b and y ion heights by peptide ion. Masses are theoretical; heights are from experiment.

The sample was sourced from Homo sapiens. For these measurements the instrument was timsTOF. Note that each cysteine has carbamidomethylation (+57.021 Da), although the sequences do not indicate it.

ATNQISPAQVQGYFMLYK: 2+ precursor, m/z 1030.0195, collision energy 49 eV
287.14	87	b3
415.19	69	b4
423.26	48	y3
528.28	70	b5
554.30	55	y4
615.31	75	b6
701.37	18	y5
712.36	30	b7
864.43	46	y6
1049.51	100	y8
1276.64	21	y10
1444.73	22	y12
1505.74	44	b14
1531.76	8	y13

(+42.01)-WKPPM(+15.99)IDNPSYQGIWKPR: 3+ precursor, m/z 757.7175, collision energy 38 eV
272.17	49	y2
400.27	76	y3
442.76	65	y7++
586.35	50	y4
616.33	100	y10++
673.35	73	y11++
694.32	11	b11++
699.43	29	y5
730.87	19	y12++
756.45	62	y6
758.35	97	b12++
843.40	60	b14++
884.51	55	y7
909.45	66	y15++
1040.49	35	b8
1047.57	19	y8
1231.66	50	y10
1345.70	65	y11
1573.81	19	y13

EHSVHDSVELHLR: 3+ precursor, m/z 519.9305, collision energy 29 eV
288.20	31	y2
354.14	33	b3
396.67	73	b7++
425.26	48	y3
510.72	51	b9++
538.35	23	y4
553.29	28	y9++
590.27	100	b5
646.34	30	y11++
667.39	58	y5
714.87	21	y12++
766.46	18	y6
853.49	24	y7
968.52	64	y8
1105.57	33	y9

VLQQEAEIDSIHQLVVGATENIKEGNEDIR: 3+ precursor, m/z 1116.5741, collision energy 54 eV
288.20	52	y2
341.22	57	b3
469.28	100	b4
598.32	43	b5
646.32	48	y5
658.83	51	y11++
703.34	52	y6
773.38	66	y14++
798.40	44	b7
802.92	63	b14++
822.91	52	y15++
832.38	47	y7
993.02	61	y18++
1061.55	68	y19++
1161.61	39	y21++
1219.12	30	y22++
1275.66	39	y23++
1340.18	16	y24++
1440.22	43	y26++
1504.25	43	y27++
1604.83	24	b14

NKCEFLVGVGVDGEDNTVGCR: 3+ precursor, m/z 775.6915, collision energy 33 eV
335.15	79	y2
392.17	70	y3
446.22	44	b7++
491.24	59	y4
592.29	69	y5
639.77	68	y12++
659.83	100	b12++
679.29	28	b5
706.33	47	y6
767.35	77	y15++
792.37	30	b6
821.36	13	y7
891.44	92	b7
917.92	87	b17++
948.46	26	b8
950.40	62	y8
1007.42	34	y9
1041.96	78	y19++
1104.55	22	b10
1122.45	34	y10
1203.62	62	b11
1221.52	62	y11
1278.54	59	y12

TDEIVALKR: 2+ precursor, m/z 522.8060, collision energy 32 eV
346.12	13	b3
416.30	22	y3
459.21	15	b4
487.34	65	y4
558.28	18	b5
586.40	100	y5
699.49	41	y6
828.53	11	y7
943.56	23	y8

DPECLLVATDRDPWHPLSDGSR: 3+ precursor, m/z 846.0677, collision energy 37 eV
319.17	66	y3
342.13	28	b3
434.72	39	y8++
502.16	32	b4
521.23	53	y5
576.28	96	y10++
615.24	40	b5
693.32	33	b12++
711.85	96	y12++
728.33	46	b6
731.37	48	y7
827.40	23	b7
855.40	44	y15++
868.43	39	y8
903.42	26	b15++
904.94	100	y16++
961.48	44	y17++
1008.49	28	b17++
1018.02	50	y18++
1052.00	16	b18++
1098.04	37	y19++
1114.51	13	b10
1270.61	27	b11

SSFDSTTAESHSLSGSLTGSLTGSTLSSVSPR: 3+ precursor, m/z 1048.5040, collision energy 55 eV
359.20	91	y3
437.17	56	b4
458.27	93	y4
524.20	62	b5
545.30	49	y5
546.29	71	y11++
632.34	100	y6
726.29	49	b7
825.44	47	y17++
846.47	23	y8
897.47	52	y19++
926.91	7	b19++
933.50	85	y9
990.52	45	y10
1091.57	33	y11
1209.61	57	y25++
1291.69	27	y13
1437.61	36	b14

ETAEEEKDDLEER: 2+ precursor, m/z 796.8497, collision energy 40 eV
546.29	100	y4
661.32	75	y5
776.34	64	y6
904.44	54	y7
1033.48	56	y8
1162.52	41	y9
1291.56	63	y10

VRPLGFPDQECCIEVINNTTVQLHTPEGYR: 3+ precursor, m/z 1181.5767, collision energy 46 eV
621.30	92	y5
670.40	35	b6
701.36	100	y12++
722.35	80	y6
882.48	67	b8
1122.56	65	y19++
1199.62	12	y10

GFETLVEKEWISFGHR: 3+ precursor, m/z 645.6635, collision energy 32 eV
369.20	6	y3
435.19	43	b4
451.74	48	y7++
516.26	68	y8++
516.27	58	y4
580.30	55	y9++
603.30	88	y5
644.83	94	y10++
694.36	93	y11++
716.38	53	y6
801.43	59	y13++
812.41	68	b14++
865.95	100	y14++
902.46	81	y7
1031.51	30	y8
1159.60	39	y9

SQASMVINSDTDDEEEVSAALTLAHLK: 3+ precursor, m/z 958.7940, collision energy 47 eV
374.17	30	b4
397.26	23	y3
468.29	37	y4
505.21	52	b5
512.81	10	y10++
581.38	14	y5
604.28	56	b6
682.42	28	y6
717.36	43	b7
795.51	62	y7
813.42	37	y15++
866.55	17	y8
921.46	48	y17++
937.58	27	y9
978.97	32	y18++
1022.49	36	y19++
1024.61	86	y10
1079.51	100	y20++
1123.68	31	y11
1136.05	42	y21++
1251.11	30	y23++
1252.73	12	y12
1294.62	30	y24++
1330.14	21	y25++
1364.63	18	b26++